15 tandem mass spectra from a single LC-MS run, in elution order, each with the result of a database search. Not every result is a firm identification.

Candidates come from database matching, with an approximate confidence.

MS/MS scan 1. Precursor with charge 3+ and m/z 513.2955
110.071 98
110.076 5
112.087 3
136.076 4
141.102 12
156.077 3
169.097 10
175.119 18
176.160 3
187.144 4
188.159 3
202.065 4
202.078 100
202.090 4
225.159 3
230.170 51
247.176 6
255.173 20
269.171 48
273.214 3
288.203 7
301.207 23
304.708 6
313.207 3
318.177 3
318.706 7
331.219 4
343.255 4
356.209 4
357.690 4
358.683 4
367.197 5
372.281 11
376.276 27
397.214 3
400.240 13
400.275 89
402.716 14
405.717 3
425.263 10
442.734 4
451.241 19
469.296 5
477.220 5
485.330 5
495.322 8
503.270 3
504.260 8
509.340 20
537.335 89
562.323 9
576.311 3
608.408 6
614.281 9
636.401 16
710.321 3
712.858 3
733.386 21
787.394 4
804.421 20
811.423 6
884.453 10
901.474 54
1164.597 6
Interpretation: (tmt)-AVHVPAGNHHIR isolated at M+1
How sure: almost certain, 99%
Elemental formula: C65[13C]4H110N23[15N]O16 | Bonds covered: 10 of 11 | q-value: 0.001
Ions assigned:
mz,ion
110.071,immonium H
112.087,immonium R-NH3
141.102,int(PA-CO)
169.097,int(PA)
175.119,y1
230.170,tag ion
269.171,b3++
273.214,a1
288.203,y2
301.207,b1
318.706,b4++
358.683,y6-NH3++
367.197,y6++
372.281,a2
400.275,b2
402.716,y7++
425.263,y3
451.241,y8++
477.220,int(PAGNH)
509.340,a3
537.335,b3
562.323,y4
608.408,a4
614.281,int(PAGNHH)
636.401,b4
733.386,y6
787.394,y7-NH3
804.421,y7
884.453,y8-NH3
901.474,y8

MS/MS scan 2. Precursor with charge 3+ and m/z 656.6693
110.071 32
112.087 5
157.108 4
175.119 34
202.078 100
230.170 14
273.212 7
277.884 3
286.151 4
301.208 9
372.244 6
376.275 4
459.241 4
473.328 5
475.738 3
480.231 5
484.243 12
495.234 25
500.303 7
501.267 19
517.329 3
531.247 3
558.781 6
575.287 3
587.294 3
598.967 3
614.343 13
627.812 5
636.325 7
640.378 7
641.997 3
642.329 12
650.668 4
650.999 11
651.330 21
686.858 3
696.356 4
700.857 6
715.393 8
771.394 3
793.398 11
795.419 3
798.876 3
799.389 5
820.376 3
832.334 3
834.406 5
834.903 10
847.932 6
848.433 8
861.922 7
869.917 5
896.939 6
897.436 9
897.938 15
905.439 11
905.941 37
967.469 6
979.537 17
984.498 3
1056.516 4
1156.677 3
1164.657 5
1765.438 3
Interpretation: (tmt)-AAGANTHDALVQANHAR + a sodium ion in place of a proton (+21.982 Da) (site open)
How sure: highly likely, 90%
Ions assigned:
mz,ion
110.071,immonium H
112.087,immonium R-NH3
157.108,y1-H2O
175.119,y1
230.170,tag ion
273.212,a1
301.208,b1
372.244,b2
480.231,y4-NH3
495.234,b8++
500.303,b4
558.781,y10++
587.294,b10++
614.343,b5
627.812,b11-H2O++
650.668,p-H2O+++
650.999,p-NH3+++
651.330,p-NH3+++ isotope
696.356,y6
700.857,b12++
715.393,b6
793.398,b14++
795.419,y7
798.876,y15++
834.406,y16++
834.903,y16++ isotope
861.922,b15++
897.436,b16++
897.938,b16++ isotope
979.537,y9
984.498,p++

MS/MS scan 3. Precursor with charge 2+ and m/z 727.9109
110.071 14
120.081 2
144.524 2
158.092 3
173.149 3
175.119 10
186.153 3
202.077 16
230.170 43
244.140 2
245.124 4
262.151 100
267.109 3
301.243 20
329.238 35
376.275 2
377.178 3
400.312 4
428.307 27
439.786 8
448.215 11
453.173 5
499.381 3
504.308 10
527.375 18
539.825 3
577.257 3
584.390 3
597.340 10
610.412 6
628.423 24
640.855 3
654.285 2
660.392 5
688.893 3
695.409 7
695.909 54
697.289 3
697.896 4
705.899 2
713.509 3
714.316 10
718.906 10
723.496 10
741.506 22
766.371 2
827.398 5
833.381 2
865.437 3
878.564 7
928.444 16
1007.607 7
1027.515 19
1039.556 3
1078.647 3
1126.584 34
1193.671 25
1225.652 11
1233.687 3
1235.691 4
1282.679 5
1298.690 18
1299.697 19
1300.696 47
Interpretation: (tmt)-VVVTIHEADSR
How sure: almost certain, 99%
Elemental formula: C60[13C]4H108N17[15N]O20 | Bonds covered: 10 of 10 | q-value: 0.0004
Ions assigned:
mz,ion
110.071,immonium H
158.092,y1-NH3
175.119,y1
230.170,tag ion
244.140,y2-H2O
245.124,y2-NH3
262.151,y2
267.109,int(HE)
301.243,a1
329.238,b1
377.178,y3
400.312,a2
428.307,b2
439.786,b6++
448.215,y4
453.173,int(HEAD)
499.381,a3
504.308,b7++
527.375,b3
539.825,b8++
577.257,y5
597.340,b9++
610.412,b4-H2O
628.423,b4
640.855,b10++
697.289,y6-NH3
713.509,a5
714.316,y6
718.906,p-H2O++
723.496,b5-H2O
741.506,b5
827.398,y7
878.564,b6
928.444,y8
1007.607,b7
1027.515,y9
1078.647,b8
1126.584,y10
1193.671,b9

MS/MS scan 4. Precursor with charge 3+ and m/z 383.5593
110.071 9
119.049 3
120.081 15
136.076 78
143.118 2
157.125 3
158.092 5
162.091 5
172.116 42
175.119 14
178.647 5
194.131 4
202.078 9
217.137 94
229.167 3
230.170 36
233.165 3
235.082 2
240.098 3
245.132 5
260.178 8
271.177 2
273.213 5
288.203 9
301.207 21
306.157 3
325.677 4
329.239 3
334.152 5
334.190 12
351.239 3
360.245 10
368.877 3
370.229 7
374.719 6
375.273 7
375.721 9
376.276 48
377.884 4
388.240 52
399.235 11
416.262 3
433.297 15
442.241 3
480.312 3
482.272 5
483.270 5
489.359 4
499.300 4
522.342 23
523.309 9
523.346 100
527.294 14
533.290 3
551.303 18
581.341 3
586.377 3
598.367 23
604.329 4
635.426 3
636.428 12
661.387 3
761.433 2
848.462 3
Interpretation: (tmt)-ASYVT(-h2o)QLR
How sure: highly likely, 90%
Elemental formula: C49[13C]4H86N13[15N]O14 | Bonds covered: 7 of 7 | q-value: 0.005
Ions assigned:
mz,ion
136.076,immonium Y
158.092,y1-NH3
175.119,y1
230.170,tag ion
271.177,y2-NH3
273.213,a1
288.203,y2
301.207,b1
360.245,a2
370.229,b2-H2O
377.884,p-NH3+++
388.240,b2
399.235,y3-NH3
416.262,y3
482.272,y4-NH3
499.300,y4
523.309,a3
533.290,b3-H2O
551.303,b3
581.341,y5-NH3
598.367,y5
761.433,y6
848.462,y7

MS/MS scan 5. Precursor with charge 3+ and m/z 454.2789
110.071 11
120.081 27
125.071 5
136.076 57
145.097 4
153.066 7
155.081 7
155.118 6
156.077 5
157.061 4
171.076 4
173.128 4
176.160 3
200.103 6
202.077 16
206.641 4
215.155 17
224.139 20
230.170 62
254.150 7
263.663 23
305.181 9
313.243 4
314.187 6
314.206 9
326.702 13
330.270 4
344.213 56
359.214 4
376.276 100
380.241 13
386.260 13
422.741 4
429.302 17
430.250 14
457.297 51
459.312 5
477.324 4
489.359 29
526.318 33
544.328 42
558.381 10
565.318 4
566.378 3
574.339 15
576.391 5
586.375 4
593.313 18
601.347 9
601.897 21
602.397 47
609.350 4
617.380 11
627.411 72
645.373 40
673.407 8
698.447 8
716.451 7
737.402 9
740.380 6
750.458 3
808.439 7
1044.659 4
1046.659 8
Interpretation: (tmt)-NISTAS(-h2o)SLK(tmt)
How sure: about even, 55%
Alternative assignments: (tmt)-NIST(-h2o)ASSLK(tmt) - less likely, 25%; (tmt)-NISTASS(-h2o)LK(tmt) - less likely, 5%
The doubt is over which residue is modified.
Ions assigned (first sequence):
mz,ion
157.061,int(S(-h2o)S)
230.170,tag ion
314.206,y4-H2O++
344.213,b1
376.276,y1
429.302,a2
457.297,b2
489.359,y2
526.318,b3-H2O
544.328,b3
558.381,y3-H2O
576.391,y3
617.380,a4
645.373,b4
716.451,y5

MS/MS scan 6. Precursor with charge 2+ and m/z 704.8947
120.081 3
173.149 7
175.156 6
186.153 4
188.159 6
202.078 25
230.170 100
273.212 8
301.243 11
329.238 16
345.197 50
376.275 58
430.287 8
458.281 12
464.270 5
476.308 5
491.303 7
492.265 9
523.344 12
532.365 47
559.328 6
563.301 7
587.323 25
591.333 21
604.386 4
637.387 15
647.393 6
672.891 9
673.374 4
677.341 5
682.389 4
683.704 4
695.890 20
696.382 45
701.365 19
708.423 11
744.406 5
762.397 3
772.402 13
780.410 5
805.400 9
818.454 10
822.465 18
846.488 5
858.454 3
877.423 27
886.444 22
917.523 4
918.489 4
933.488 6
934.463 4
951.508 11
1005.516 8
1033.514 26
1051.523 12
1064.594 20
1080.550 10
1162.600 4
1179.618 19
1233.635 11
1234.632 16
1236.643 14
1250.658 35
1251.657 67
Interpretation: (tmt)-VFDNGN(deam)GVK(tmt)
How sure: almost certain, 99%
Elemental formula: C57[13C]8H103N13[15N]2O19 | Bonds covered: 6 of 8 | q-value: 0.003
Ions assigned:
mz,ion
120.081,immonium F
230.170,tag ion
301.243,a1
329.238,b1
376.275,y1
476.308,b2
532.365,y3
591.333,b3
647.393,y4
695.890,p-H2O++
696.382,p-NH3++
762.397,b5
818.454,y6
877.423,b6
933.488,y7
1005.516,a8
1033.514,b8
1080.550,y8

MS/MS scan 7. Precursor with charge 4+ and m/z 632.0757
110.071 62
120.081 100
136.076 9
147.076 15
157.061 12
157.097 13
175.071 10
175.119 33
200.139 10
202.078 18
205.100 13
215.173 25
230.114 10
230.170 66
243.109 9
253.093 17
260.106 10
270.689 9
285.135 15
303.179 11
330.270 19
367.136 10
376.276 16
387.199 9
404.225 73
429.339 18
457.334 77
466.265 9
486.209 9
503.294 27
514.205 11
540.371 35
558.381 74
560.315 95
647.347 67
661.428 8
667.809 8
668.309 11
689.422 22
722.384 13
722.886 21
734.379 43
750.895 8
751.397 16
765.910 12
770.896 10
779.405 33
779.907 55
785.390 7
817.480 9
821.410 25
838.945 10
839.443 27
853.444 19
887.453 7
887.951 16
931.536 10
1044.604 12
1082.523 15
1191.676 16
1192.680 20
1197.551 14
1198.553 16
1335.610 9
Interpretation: K(tmt)VTMQNLFHDGGFSSSGVTQR
How sure: almost certain, 99%
Elemental formula: C106[13C]4H174N31[15N]O34S | Bonds covered: 19 of 20 | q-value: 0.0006
Ions assigned:
mz,ion
110.071,immonium H
120.081,immonium F
147.076,int(SS-CO)
157.061,int(SS-H2O)
157.097,int(GV)
175.071,int(SS)
175.119,y1
230.114,int(TQ)
230.170,tag ion
243.109,int(QN)
253.093,int(HD)
260.106,int(MQ)
270.689,b3-H2O++
285.135,int(FH)
303.179,y2
330.270,a1
367.136,int(HDGG)
387.199,y3-NH3
404.225,y3
429.339,a2
457.334,b2
466.265,b6++
503.294,y4
540.371,b3-H2O
558.381,b3
560.315,y5
647.347,y6
661.428,a4
667.809,y13++
668.309,y13++ isotope
689.422,b4
722.384,b10++
722.886,b10++ isotope
734.379,y7
750.895,b11++
770.896,b12-NH3++
779.405,b12++
779.907,b12++ isotope
817.480,b5
821.410,y8
887.453,b14-H2O++
887.951,b14-NH3++
1044.604,b7
1082.523,y11
1191.676,b8
1192.680,b8 isotope
1197.551,y12
1198.553,y12 isotope

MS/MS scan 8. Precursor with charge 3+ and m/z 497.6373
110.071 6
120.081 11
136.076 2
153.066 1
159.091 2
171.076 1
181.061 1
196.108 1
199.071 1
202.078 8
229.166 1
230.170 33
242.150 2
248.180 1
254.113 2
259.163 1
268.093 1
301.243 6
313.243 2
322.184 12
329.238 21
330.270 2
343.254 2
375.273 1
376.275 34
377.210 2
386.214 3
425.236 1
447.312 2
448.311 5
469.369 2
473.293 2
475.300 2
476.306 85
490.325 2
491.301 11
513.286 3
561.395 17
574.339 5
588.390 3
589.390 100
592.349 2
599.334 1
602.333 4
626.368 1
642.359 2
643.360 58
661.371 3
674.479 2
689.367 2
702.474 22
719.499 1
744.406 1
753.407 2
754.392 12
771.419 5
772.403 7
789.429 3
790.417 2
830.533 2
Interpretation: (tmt)-VFIIQS(-h2o)TDK(tmt)
How sure: about even, 60%
Alternative assignments: (tmt)-VFIIQST(-h2o)DK(tmt) - less likely, 30%
The doubt is over which residue is modified.
Ions assigned (first sequence):
mz,ion
120.081,immonium F
153.066,int(S(-h2o)T-H2O)
171.076,int(S(-h2o)T)
230.170,tag ion
242.150,int(IQ)
301.243,a1
322.184,y4-H2O++
329.238,b1
376.275,y1
386.214,y5-H2O++
448.311,a2
473.293,y2-H2O
476.306,b2
491.301,y2
561.395,a3
574.339,y3-H2O
589.390,b3
592.349,y3
643.360,y4-H2O
661.371,y4
674.479,a4
702.474,b4
771.419,y5-H2O
772.403,y5-NH3
789.429,y5
830.533,b5

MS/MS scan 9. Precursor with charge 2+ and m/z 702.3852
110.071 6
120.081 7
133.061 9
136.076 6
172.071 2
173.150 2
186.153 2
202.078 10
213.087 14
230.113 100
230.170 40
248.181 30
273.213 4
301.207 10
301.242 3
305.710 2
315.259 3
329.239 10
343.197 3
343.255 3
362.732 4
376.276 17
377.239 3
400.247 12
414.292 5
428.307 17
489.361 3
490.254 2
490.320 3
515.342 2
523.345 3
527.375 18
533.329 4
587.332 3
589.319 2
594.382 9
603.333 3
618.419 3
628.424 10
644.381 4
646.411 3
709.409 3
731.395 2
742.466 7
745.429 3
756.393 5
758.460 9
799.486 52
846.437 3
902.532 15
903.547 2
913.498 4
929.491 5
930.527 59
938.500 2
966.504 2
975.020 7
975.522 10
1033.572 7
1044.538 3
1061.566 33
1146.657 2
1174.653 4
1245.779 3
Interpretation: (tmt)-VVVTNGMMIPN
How sure: almost certain, 99%
Elemental formula: C58[13C]4H107N14[15N]O17S2 | Bonds covered: 10 of 10 | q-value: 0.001
Ions assigned:
mz,ion
133.061,y1
172.071,int(NG)
213.087,y2-NH3
230.113,y2
230.170,tag ion
301.242,a1
329.239,b1
343.197,y3
428.307,b2
527.375,b3
628.424,b4
742.466,b5
799.486,b6
902.532,a7
913.498,b7-NH3
930.527,b7
1033.572,a8
1044.538,b8-NH3
1061.566,b8
1146.657,a9
1174.653,b9

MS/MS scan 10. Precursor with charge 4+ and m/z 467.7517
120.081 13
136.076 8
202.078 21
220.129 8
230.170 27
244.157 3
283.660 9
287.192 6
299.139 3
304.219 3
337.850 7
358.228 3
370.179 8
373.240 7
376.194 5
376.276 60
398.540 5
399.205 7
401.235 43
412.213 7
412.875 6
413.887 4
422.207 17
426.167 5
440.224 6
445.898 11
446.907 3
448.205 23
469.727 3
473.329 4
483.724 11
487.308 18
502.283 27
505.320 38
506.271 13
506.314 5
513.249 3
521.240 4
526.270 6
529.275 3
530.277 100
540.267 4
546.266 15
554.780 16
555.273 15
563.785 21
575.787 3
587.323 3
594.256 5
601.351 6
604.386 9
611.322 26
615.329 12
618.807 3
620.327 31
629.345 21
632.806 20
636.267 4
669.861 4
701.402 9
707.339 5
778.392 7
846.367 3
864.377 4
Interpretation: (tmt)-GNEVIDAIANVEK(tmt) with a calcium ion in place of two protons (+37.947 Da) (unlocalised)
How sure: highly likely, 90%
Ions assigned:
mz,ion
230.170,tag ion
244.157,y2-H2O++
287.192,b1
373.240,a2
376.276,y1
401.235,b2
487.308,y2-H2O
502.283,a3
505.320,y2
513.249,b3-NH3
530.277,b3
554.780,y8-H2O++
555.273,y8-NH3++
563.785,y8++
601.351,a4
604.386,y3
611.322,y9-H2O++
620.327,y9++
629.345,b4
669.861,y10++
701.402,y4-NH3

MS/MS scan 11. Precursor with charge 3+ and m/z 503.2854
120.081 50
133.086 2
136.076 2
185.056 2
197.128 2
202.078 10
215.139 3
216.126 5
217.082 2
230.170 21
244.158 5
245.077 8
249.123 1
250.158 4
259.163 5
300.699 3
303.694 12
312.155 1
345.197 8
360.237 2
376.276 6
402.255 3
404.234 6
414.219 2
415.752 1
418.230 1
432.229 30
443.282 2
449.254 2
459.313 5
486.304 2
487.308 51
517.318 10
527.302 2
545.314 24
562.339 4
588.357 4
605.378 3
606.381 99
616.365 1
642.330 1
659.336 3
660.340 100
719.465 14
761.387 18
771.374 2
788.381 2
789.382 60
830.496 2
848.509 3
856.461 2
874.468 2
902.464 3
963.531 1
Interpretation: (tmt)-DSIDELFT(-h2o)K(tmt)
How sure: highly likely, 90%
Elemental formula: C63[13C]8H112N12[15N]2O21 | Bonds covered: 8 of 8 | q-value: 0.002
Ions assigned:
mz,ion
120.081,immonium F
217.082,int(DE-CO)
230.170,tag ion
245.077,int(DE)
303.694,y3++
345.197,b1
360.237,y4++
376.276,y1
404.234,a2
414.219,b2-H2O
415.752,y5-H2O++
432.229,b2
459.313,y2
517.318,a3
527.302,b3-H2O
545.314,b3
606.381,y3
642.330,b4-H2O
660.340,b4
719.465,y4
761.387,a5
771.374,b5-H2O
789.382,b5
830.496,y5-H2O
848.509,y5
874.468,a6
902.464,b6
963.531,y6

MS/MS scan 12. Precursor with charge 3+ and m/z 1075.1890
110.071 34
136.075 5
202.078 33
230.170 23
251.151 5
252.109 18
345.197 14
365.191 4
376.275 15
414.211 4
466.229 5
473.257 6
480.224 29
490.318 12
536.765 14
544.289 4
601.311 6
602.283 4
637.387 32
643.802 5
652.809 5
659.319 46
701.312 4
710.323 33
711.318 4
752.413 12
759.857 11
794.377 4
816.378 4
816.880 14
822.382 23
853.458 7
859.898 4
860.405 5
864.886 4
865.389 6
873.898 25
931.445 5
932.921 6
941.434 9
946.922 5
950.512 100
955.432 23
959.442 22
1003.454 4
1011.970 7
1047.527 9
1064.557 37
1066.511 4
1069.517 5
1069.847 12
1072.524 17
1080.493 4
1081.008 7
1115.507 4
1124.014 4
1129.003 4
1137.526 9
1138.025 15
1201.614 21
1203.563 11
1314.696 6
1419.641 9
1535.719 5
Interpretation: no confident match

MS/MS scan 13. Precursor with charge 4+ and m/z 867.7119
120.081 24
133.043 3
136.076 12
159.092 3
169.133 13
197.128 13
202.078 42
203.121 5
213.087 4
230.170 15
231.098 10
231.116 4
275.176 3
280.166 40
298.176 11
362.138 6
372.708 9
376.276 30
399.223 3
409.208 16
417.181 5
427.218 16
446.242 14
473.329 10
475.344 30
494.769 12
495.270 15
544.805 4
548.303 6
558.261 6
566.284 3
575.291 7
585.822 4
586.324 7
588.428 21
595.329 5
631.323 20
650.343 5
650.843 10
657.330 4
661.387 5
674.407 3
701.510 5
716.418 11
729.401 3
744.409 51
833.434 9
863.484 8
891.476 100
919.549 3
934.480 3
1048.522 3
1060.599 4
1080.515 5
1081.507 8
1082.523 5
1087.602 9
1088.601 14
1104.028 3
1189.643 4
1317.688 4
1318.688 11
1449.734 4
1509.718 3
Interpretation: (tmt)-GFNIGDTNTC(cam)VTPVMM(ox)QGTPVEATLLVK(tmt)
How sure: about even, 45%
Alternative assignments: (tmt)-GFNIGDTNTC(cam)VTPVM(ox)MQGTPVEATLLVK(tmt) - about even, 45%
The doubt is over which residue is modified.
Ions assigned (first sequence):
mz,ion
120.081,immonium F
133.043,immonium C(cam)
230.170,tag ion
376.276,y1
475.344,y2
548.303,b3
588.428,y3
661.387,b4
701.510,y4
833.434,b6
934.480,b7
1048.522,b8
1509.718,b12

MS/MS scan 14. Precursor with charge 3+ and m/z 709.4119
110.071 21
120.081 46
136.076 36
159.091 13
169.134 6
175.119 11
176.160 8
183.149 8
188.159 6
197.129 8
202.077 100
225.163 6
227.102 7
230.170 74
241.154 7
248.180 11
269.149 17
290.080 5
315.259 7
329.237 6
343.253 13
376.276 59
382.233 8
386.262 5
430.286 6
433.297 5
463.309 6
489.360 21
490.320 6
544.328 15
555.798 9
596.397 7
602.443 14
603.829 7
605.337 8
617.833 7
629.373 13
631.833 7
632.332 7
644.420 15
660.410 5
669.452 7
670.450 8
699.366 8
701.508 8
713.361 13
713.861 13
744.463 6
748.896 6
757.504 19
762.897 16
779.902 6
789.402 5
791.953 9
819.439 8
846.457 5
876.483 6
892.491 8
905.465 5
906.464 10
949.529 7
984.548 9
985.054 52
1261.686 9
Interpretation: (tmt)-LSNPVEGGTGVYVLIK(tmt), carrying a sodium ion in place of a proton (+21.982 Da) at an undetermined site
How sure: about even, 40%
Ions assigned:
mz,ion
136.076,immonium Y
230.170,tag ion
315.259,a1
343.253,b1
376.276,y1
430.286,b2
489.360,y2
544.328,b3
602.443,y3
701.508,y4
791.953,y13++
892.491,y15++

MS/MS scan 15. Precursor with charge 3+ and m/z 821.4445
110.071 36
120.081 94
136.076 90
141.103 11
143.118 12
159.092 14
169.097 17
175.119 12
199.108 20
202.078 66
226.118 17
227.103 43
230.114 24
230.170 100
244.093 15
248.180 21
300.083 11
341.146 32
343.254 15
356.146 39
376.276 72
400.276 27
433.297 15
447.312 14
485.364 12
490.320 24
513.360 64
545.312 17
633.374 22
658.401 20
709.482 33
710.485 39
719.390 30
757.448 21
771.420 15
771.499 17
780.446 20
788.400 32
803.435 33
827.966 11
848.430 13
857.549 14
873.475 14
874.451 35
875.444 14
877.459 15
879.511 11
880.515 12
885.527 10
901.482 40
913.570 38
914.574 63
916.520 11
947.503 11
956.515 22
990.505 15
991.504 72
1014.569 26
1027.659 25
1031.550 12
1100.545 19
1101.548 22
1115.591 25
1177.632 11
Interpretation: (tmt)-ISDILNEYVAPAVENDGGK(tmt)
How sure: almost certain, 99%
Elemental formula: C103[13C]8H178N24[15N]2O36 | Bonds covered: 13 of 18 | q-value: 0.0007
Ions assigned:
mz,ion
136.076,immonium Y
230.170,tag ion
343.254,b1
376.276,y1
433.297,y2
490.320,y3
545.312,b3
658.401,b4
719.390,y5
848.430,y6
885.527,b6
947.503,y7
1014.569,b7
1115.591,y9
1177.632,b8

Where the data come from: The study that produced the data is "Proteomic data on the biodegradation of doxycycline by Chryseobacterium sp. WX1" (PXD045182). Biological source: Chryseobacterium sp. P567. The sample: strain: WX1; material: cells; time: 24 h; medium: doxycycline degradation medium. Digestion: trypsin. Note that the data were acquired on Orbitrap Exploris 480 with HCD fragmentation.